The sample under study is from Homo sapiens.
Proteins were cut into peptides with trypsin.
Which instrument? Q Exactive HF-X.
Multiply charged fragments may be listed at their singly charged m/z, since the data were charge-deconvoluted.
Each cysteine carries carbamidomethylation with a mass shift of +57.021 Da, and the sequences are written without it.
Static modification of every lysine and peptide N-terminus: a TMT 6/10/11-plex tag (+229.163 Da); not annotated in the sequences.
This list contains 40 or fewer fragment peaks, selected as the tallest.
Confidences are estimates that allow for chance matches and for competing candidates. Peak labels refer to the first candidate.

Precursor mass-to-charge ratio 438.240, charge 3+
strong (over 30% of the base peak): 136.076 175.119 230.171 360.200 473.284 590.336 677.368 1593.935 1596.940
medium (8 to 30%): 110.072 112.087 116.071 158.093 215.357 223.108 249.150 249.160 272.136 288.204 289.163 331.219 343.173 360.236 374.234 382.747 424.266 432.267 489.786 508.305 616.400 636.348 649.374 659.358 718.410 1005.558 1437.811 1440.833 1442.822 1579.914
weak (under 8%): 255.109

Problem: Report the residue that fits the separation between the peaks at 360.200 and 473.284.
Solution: The gap comes to 113.084. The residue that fits is leucine or isoleucine (L/I), residue mass 113.084.

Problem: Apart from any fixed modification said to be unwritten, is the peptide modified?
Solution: No.

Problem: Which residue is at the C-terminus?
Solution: Residue: arginine (R).

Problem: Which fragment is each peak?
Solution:
R-NH3 immonium: 112.09
Y immonium: 136.08
y1-NH3: 158.09
y1: 175.12
whole tag: 230.17
y2-NH3: 272.14
y2: 289.16
b1: 331.22
y3-NH3: 343.17
y3: 360.20
b2: 432.27
y4: 473.28
b4: 590.34
y5: 636.35
a5: 649.37
b5-H2O: 659.36
b5: 677.37

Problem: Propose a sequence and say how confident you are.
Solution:
1) TTTGSYIANR | confident, 99%

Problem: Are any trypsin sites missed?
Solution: There are none.

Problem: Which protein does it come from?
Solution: Proteasome subunit beta type-6 (PSMB6, P28072), residues 54 to 63.